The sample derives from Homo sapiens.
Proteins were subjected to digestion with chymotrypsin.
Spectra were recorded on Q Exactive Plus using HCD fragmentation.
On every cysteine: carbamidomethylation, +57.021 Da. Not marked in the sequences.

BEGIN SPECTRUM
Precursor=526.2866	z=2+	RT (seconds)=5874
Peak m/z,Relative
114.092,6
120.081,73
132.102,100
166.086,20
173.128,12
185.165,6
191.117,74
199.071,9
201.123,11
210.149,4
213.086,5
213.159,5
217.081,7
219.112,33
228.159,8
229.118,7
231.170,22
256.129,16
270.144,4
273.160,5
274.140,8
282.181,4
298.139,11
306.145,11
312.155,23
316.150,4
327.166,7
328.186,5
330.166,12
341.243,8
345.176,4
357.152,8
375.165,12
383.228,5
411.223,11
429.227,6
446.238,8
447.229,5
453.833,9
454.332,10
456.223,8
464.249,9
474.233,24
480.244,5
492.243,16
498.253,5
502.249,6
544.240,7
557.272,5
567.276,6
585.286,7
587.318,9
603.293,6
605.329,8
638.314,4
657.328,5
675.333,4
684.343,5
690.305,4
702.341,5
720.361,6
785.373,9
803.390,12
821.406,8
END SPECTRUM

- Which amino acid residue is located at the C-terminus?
  L/I (leucine or isoleucine).

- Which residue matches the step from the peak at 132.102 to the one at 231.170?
  Observed difference: 99.068. Matching residue: valine (V). Residue mass: 99.068.

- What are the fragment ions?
  y1 132.10 | y2 231.17 | b2 219.11 | b3 306.15 | b5 492.24 | b6 605.33 | b7 720.36 | b8 821.41 | y1-18 114.09 | y2-18 213.16 | b4-18 375.17 | b5-18 474.23 | b6-18 587.32 | b7-18 702.34 | b8-18 803.39 | a2 191.12 | a5 464.25 | internal-TV-28 173.13 | internal-DT-18 199.07 | internal-TV 201.12 | internal-DT 217.08 | internal-LD 229.12 | internal-SSV-18 256.13 | internal-SSV 274.14 | internal-DTV-18 298.14 | internal-LDT-18 312.16 | internal-DTV 316.15 | internal-VLD 328.19 | internal-LDT 330.17 | immonium F 120.08

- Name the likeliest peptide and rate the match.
  AFSSVLDTVL
Conf.: 99%
Close rivals: -

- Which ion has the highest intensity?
  m/z 132.102 is labelled y1, which refers to the last residue (L), charge 1+.